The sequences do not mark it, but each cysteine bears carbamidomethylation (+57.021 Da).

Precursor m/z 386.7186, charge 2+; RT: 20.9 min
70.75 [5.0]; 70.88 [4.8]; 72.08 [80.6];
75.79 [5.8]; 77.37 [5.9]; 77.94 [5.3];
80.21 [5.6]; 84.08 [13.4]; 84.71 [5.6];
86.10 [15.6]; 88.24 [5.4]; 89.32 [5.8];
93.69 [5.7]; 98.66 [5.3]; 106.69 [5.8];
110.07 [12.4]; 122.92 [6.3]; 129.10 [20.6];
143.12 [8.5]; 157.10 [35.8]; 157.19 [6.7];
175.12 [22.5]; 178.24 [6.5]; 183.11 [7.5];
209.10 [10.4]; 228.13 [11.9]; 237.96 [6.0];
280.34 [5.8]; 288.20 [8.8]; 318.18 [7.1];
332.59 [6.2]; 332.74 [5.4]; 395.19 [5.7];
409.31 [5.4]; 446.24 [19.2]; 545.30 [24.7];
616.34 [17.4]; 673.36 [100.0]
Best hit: VGAIQER
Match confidence: confident
Next best: -
Calculated monoisotopic mass: 771.4239 Da
Matched intensity: 61%
Cleavages seen: 4 of 6
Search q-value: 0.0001
Labelled peaks: 72.08 (V immonium); 86.10 (L/I immonium); 129.10 (a2); 157.10 (b2); 175.12 (y1); 228.13 (b3); 545.30 (y4); 616.34 (y5); 673.36 (y6)

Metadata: Sample organism: Prevotella intermedia ATCC 25611 = DSM 20706. Experimental condition: strain: ATCC 25611; medium: brain-heart infusion and tryptic soy broth with hemin, vitamin K and cysteine; time: 24 h growth. The digesting enzyme was trypsin. Note that the instrument was Orbitrap Fusion Lumos.